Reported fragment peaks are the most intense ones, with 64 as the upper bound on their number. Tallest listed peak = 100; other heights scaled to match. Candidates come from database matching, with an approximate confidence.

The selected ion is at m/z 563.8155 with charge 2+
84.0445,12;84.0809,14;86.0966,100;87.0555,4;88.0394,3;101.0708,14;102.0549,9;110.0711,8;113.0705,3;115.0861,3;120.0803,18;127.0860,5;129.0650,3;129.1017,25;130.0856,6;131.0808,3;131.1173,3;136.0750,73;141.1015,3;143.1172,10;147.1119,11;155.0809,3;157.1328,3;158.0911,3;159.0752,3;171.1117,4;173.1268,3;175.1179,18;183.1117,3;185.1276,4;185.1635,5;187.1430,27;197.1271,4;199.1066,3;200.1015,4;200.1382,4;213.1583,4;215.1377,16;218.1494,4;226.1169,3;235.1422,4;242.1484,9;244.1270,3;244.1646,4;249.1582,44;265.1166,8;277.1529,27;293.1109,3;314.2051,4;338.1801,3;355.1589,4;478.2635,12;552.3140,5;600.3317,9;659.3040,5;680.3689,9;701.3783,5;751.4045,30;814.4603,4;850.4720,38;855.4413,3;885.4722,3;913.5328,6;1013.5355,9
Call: IYVAQTIYR
Certainty: 99%
Modified residues: none
Elemental formula: C53H83N13O14
Calculated monoisotopic mass: 1125.6182 Da
Error: -1.6 ppm
Taxon: Phaeodactylum tricornutum
Assigned peaks: 84.04 -> imm(Q-NH3), 86.10 -> imm(L/I), 101.07 -> imm(Q), 136.08 -> imm(Y), 143.12 -> int. VA-CO, 158.09 -> y_1-NH3+, 171.11 -> int. VA, 175.12 -> y_1+, 200.10 -> int. AQ, 249.16 -> a_2+, 277.15 -> b_2+, 338.18 -> y_2+, 552.31 -> y_4+, 680.37 -> y_5+, 751.40 -> y_6+, 850.47 -> y_7+, 1013.54 -> y_8+
Further peaks fit a co-eluting peptide: TIVLTPEQVK, 2+, precursor 564.34. Ions: 147.11 -> y_1+, 215.14 -> b_2+, 314.21 -> b_3+, 600.33 -> y_5+, 701.38 -> y_6+, 814.46 -> y_7+, 913.53 -> y_8+

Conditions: The sample was taken from Phaeodactylum tricornutum. Conditions of this sample: material: cells. Proteins were cut into peptides with trypsin. Instrument for these spectra: Q Exactive Plus.